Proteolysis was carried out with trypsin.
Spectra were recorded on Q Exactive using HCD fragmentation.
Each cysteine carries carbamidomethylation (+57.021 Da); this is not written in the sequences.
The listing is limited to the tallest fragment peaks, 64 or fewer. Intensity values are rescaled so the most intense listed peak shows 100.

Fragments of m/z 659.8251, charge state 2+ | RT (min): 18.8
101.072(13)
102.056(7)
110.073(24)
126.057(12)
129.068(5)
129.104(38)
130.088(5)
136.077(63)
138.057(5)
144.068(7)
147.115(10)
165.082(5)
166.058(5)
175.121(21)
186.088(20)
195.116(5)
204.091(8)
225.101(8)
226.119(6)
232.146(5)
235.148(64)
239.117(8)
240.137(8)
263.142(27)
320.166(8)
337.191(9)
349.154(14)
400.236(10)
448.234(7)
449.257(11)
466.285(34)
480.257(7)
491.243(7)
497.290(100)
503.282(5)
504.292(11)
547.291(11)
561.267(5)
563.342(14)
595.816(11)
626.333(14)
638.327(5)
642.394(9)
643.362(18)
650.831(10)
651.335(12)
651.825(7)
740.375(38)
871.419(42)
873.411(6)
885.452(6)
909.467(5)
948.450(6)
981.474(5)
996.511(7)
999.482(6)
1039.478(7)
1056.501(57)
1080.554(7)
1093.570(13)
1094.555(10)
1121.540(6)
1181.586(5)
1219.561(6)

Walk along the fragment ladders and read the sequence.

In neutral form, the 2+ precursor at m/z 659.8251 has a mass of 1317.636 Da.

y series | from C-terminus | start H2O + H+ (19.018):
y1 175.121: +156.103 = R
y(n) 400.236: +225.115 = a mass that would fit P + Q
y(n) 497.290: +97.054 = P
y(n) 626.333: +129.043 = E
y(n) 740.375: +114.042 = N
y(n) 871.419: +131.044 = M
y(n) 999.482: +128.063 = Q
y(n) 1056.501: +57.019 = G
y(n) 1219.561: +163.060 = Y
End of the y ladder to MH+: 99.08 = V

The b series goes from the N-terminus, and its starting value is a proton (1.007):
b2 263.142: +262.135 = a mass that would fit V + Y
b3 320.166: +57.024 = G

Combined: VYGQMNEP[225.115 Da]R. These steps give only the mass of each gap.

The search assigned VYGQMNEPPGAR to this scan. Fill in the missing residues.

PGA weighs 225.111, for the gap of 225.115.
The whole peptide comes to 1317.614 Da, against 1317.636 measured.

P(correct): 99%
Assigned peaks: 101.072 immonium Q; 102.056 immonium E; 129.068 int. GA; 136.077 immonium Y; 175.121 y(1); 186.088 int. GQ; 195.116 int. PP; 226.119 int. PGA; 235.148 a(2); 263.142 b(2); 320.166 b(3); 349.154 int. YGQ; 400.236 y(4); 480.257 y(5)-NH3; 491.243 y(9)-H2O(2+); 497.290 y(5); 626.333 y(6); 740.375 y(7); 871.419 y(8); 981.474 y(9)-H2O; 999.482 y(9); 1039.478 y(10)-NH3; 1056.501 y(10); 1219.561 y(11)